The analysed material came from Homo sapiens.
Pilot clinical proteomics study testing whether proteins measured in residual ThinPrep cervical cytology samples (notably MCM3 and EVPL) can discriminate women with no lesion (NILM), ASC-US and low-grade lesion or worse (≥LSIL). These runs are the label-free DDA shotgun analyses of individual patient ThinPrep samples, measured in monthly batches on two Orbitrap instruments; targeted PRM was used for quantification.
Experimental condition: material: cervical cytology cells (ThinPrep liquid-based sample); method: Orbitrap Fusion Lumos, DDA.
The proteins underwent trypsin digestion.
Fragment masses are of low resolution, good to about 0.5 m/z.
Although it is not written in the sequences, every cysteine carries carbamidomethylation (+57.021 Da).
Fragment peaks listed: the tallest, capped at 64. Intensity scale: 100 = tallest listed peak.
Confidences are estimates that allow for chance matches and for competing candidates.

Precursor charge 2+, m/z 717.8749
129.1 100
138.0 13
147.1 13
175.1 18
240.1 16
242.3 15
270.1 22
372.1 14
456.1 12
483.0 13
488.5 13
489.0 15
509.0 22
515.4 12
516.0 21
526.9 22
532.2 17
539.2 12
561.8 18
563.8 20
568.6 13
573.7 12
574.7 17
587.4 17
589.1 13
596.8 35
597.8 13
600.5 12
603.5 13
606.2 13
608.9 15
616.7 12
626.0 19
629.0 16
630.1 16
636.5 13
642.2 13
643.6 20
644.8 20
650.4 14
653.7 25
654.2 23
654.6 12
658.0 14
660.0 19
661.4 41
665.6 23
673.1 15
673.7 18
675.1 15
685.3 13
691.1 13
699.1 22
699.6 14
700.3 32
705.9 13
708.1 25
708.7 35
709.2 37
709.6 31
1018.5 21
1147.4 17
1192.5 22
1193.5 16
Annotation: 129.1 y1-H2O | 147.1 y1 | 270.1 b3-H2O | 709.2 precursor-H2O^2+ | 1018.5 y10
Proposed sequence: EGTEASASKGLEKK
Est. probability: 95%
Also possible: nothing close
Modifications: none
Chemical formula: C59H103N17O24
Intensity explained: 16%
Cleavages seen: 2 of 13